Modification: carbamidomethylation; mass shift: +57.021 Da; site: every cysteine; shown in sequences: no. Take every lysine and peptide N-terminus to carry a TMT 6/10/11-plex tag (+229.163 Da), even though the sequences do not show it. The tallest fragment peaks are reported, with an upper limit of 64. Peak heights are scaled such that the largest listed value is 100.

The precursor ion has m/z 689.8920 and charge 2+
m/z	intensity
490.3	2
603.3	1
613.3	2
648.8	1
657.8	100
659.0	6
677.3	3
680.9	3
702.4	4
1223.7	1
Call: GQM[Oxidation]DVLGGK
Confidence: high
Elemental formula: C53[13C]8H105N13[15N]2O18S
Error: +0.2 ppm
Explained intensity: 11%
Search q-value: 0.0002
Protein match: Pyruvate:ferredoxin oxidoreductase (PAPYR_7937, A0ABQ8UEB4)
Protein positions: 390-398
Stretches of unproven order: G1-D4, G7-K9
Assignments:
- 702.4: y5
- 677.3: b4
- 680.9: parent-H2O++
- 490.3: y3
- 603.3: y4

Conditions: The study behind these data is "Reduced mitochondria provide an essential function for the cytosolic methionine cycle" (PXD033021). The sample originates from Paratrimastix pyriformis. Conditions of this sample: material: cells; tmt channels: differential centrifugation subcellular fractions (LOPIT). Protease used: trypsin. The instrument was Orbitrap Fusion, and the fragmentation method was CID. Fragment m/z values are accurate only to about 0.5.